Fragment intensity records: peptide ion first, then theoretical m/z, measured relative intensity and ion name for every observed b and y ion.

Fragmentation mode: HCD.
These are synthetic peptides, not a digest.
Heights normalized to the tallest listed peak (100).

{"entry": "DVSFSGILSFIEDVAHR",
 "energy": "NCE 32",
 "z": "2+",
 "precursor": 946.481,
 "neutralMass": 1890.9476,
 "mz": [175.119, 215.103, 302.135, 383.215, 482.283, 593.257, 597.310, 726.353, 839.437, 986.505, 1073.537, 1186.621, 1295.652, 1299.706, 1356.727, 1443.759, 1590.828],
 "intensity": [98, 39, 26, 23, 65, 17, 19, 18, 42, 39, 100, 96, 12, 19, 27, 29, 11],
 "ann": ["y1", "b2", "b3", "y3", "y4", "b6", "y5", "y6", "y7", "y8", "y9", "y10", "b12", "y11", "y12", "y13", "y14"]}

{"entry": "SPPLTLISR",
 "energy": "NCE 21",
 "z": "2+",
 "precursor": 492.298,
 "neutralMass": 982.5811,
 "mz": [185.092, 262.151, 282.145, 375.235, 395.229, 400.255, 448.782, 488.319, 496.277, 589.367, 609.361, 702.451, 722.445, 799.504],
 "intensity": [46, 2, 4, 4, 5, 38, 32, 5, 3, 12, 2, 6, 1, 100],
 "ann": ["b2", "y2", "b3", "y3", "b4", "y7^2", "y8^2", "y4", "b5", "y5", "b6", "y6", "b7", "y7"]}

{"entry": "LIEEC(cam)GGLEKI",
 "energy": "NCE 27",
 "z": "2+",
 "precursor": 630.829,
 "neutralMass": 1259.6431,
 "mz": [132.102, 227.175, 260.197, 356.218, 389.239, 485.261, 502.324, 517.745, 559.345, 565.282, 574.287, 616.366, 645.291, 759.334, 776.397, 872.418, 905.440, 1001.461, 1034.482, 1129.556, 1147.566],
 "intensity": [2, 35, 8, 7, 4, 4, 1, 4, 2, 2, 7, 9, 2, 3, 16, 3, 24, 7, 100, 2, 10],
 "ann": ["y1", "b2", "y2", "b3", "y3", "b4", "y4", "y9^2", "y5", "b10^2", "y10^2", "y6", "b5", "b7", "y7", "b8", "y8", "b9", "y9", "b10", "y10"]}

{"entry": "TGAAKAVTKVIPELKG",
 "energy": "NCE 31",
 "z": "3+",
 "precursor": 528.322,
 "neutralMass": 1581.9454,
 "mz": [159.076, 204.134, 230.114, 272.160, 301.151, 317.218, 328.703, 414.751, 429.246, 442.284, 446.261, 464.285, 492.808, 500.283, 520.827, 542.342, 543.314, 569.353, 577.861, 599.351, 633.874, 641.908, 656.398, 677.427, 690.417, 700.399, 712.945, 741.456, 755.466, 828.494, 883.561, 927.562, 1040.646],
 "intensity": [26, 26, 19, 12, 9, 30, 4, 11, 4, 7, 4, 37, 2, 7, 32, 4, 100, 2, 7, 18, 30, 5, 25, 11, 14, 14, 11, 11, 14, 9, 4, 5, 5],
 "ann": ["b2", "y2", "b3", "y5^2", "b4", "y3", "y6^2", "b9^2", "b5", "y8^2", "y4", "b10^2", "y9^2", "b6", "b11^2", "y10^2", "y5", "b12^2", "y11^2", "b7", "b13^2", "y12^2", "y6", "y13^2", "b14^2", "b8", "y14^2", "y15^2", "y7", "b9", "y8", "b10", "b11"]}

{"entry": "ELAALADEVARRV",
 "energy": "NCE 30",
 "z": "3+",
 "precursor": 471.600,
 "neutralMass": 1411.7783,
 "mz": [118.086, 243.134, 300.701, 314.171, 365.222, 422.735, 458.254, 514.796, 550.315, 585.833, 642.375],
 "intensity": [3, 7, 2, 1, 18, 8, 61, 73, 63, 100, 4],
 "ann": ["y1", "b2", "y5^2", "b3", "y6^2", "y7^2", "y8^2", "y9^2", "y10^2", "y11^2", "y12^2"]}

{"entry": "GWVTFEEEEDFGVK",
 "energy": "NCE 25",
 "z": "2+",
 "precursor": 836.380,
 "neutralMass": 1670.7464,
 "mz": [147.113, 244.108, 246.181, 303.203, 343.176, 444.224, 450.271, 565.298, 591.293, 614.772, 665.296, 694.341, 714.830, 720.335, 823.383, 849.378, 952.426, 978.420, 1081.468, 1228.537, 1329.584, 1428.653],
 "intensity": [6, 100, 2, 9, 28, 19, 12, 6, 5, 5, 6, 10, 9, 5, 17, 2, 31, 2, 48, 44, 74, 17],
 "ann": ["y1", "b2", "y2", "y3", "b3", "b4", "y4", "y5", "b5", "y10^2", "y11^2", "y6", "y12^2", "b6", "y7", "b7", "y8", "b8", "y9", "y10", "y11", "y12"]}

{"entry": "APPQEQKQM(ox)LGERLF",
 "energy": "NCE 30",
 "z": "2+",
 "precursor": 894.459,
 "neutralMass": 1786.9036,
 "mz": [169.097, 266.150, 394.208, 435.271, 523.251, 564.314, 621.336, 651.310, 734.420, 755.378, 779.405, 810.414, 811.920, 858.941, 881.455, 1009.514, 1137.609, 1265.667, 1353.647, 1394.710, 1522.768, 1619.821],
 "intensity": [32, 4, 4, 6, 8, 3, 12, 5, 8, 5, 5, 42, 5, 100, 5, 10, 9, 9, 4, 3, 4, 27],
 "ann": ["b2", "b3", "b4", "y3", "b5", "y4", "y5", "b6", "y6", "b13^2", "b7", "y13^2", "b14^2", "y14^2", "y7", "y8", "y9", "y10", "b12", "y11", "y12", "y13"]}

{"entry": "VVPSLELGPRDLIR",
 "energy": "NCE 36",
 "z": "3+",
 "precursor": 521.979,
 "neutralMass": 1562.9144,
 "mz": [175.119, 199.144, 401.287, 413.748, 470.290, 516.314, 534.812, 591.354, 634.870, 683.396],
 "intensity": [17, 11, 16, 4, 19, 2, 10, 30, 88, 100],
 "ann": ["y1", "b2", "y3", "y7^2", "y8^2", "y4", "y9^2", "y10^2", "y11^2", "y12^2"]}

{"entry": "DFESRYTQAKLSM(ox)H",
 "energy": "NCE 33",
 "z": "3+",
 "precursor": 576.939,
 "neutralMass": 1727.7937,
 "mz": [156.077, 263.103, 303.112, 316.165, 351.684, 390.144, 392.145, 450.198, 503.228, 514.228, 549.746, 631.323, 635.278, 669.335, 670.336, 702.360, 713.852, 733.856, 787.369, 798.342, 899.389, 1027.448, 1098.485],
 "intensity": [100, 31, 9, 7, 5, 18, 5, 4, 24, 4, 2, 9, 7, 16, 9, 27, 4, 29, 4, 4, 7, 7, 9],
 "ann": ["y1", "b2", "y2", "y5^2", "y6^2", "y3", "b3", "b7^2", "y4", "b8^2", "b9^2", "y5", "b5", "y11^2", "b11^2", "y6", "b12^2", "y12^2", "b13^2", "b6", "b7", "b8", "b9"]}

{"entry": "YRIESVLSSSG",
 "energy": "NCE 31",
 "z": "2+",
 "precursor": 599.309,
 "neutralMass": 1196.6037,
 "mz": [163.071, 250.103, 320.172, 337.135, 374.703, 431.245, 450.219, 474.761, 562.298, 649.330, 748.399, 861.483, 948.515, 1035.547],
 "intensity": [67, 22, 4, 11, 8, 15, 5, 13, 12, 16, 100, 99, 55, 28],
 "ann": ["y2", "y3", "b2", "y4", "b6^2", "b7^2", "y5", "b8^2", "b4", "b5", "b6", "b7", "b8", "b9"]}

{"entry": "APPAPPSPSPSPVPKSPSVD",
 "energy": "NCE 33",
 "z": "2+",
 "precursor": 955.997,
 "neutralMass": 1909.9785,
 "mz": [169.097, 233.113, 266.150, 337.187, 417.198, 434.240, 504.230, 618.325, 729.378, 739.380, 787.907, 802.409, 828.446, 839.944, 871.952, 920.478, 925.499, 986.494, 1109.584, 1182.615, 1293.668, 1380.701, 1477.753, 1494.795, 1574.806, 1645.843, 1742.896],
 "intensity": [30, 3, 46, 42, 35, 8, 15, 5, 42, 4, 100, 3, 3, 3, 5, 32, 4, 5, 8, 15, 16, 5, 10, 3, 33, 3, 10],
 "ann": ["b2", "y2", "b3", "b4", "y4", "b5", "y5", "b7", "y7", "y15^2", "y16^2", "b9", "y8", "b18^2", "y18^2", "y19^2", "y9", "b11", "y11", "b13", "y13", "y14", "y15", "b16", "y16", "y17", "y18"]}

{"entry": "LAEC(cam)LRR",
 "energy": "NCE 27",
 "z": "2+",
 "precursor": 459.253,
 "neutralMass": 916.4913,
 "mz": [175.119, 185.128, 302.671, 314.171, 331.220, 367.192, 372.197, 402.711, 444.304, 474.202, 604.335, 733.377, 743.387, 804.414],
 "intensity": [98, 66, 100, 7, 3, 42, 2, 61, 8, 7, 10, 16, 70, 8],
 "ann": ["y1", "b2", "y4^2", "b3", "y2", "y5^2", "b6^2", "y6^2", "y3", "b4", "y4", "y5", "b6", "y6"]}